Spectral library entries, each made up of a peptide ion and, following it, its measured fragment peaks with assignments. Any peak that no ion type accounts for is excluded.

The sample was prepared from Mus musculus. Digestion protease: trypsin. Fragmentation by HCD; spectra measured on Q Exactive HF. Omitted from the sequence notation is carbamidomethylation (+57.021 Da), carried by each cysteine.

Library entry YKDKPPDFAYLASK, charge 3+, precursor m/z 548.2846
129.102 ... 100.0 (y1-18)
136.075 ... 81.2 (imm(Y))
554.784 ... 21.0 (y10^2+)
120.081 ... 20.0 (imm(F))
147.112 ... 18.4 (y1)
234.144 ... 17.8 (y2)
130.086 ... 12.9 (y1-17)
1108.563 ... 12.9 (y10)
305.181 ... 9.7 (y3)
1011.513 ... 9.1 (y9)
652.360 ... 7.7 (y6)
418.266 ... 7.3 (y4)
581.328 ... 7.2 (y5)
310.137 ... 7.1 (PPD internal)
244.128 ... 6.8 (KD internal)
799.433 ... 6.7 (y7)
216.134 ... 5.9 (y2-18)
292.164 ... 5.3 (b2)
249.158 ... 4.1 (YL-28 internal)
235.108 ... 3.5 (AY internal)
407.189 ... 3.4 (b3)
277.153 ... 3.4 (YL internal)
613.293 ... 3.4 (b10^2+)
341.180 ... 3.2 (DKP internal)
207.111 ... 3.2 (AY-28 internal)
275.136 ... 3.2 (b2-17)
528.246 ... 3.2 (PPDFA internal)
914.457 ... 3.1 (y8)
740.392 ... 3.0 (y13^2+)
348.190 ... 2.0 (AYL internal)
Confidence: 99%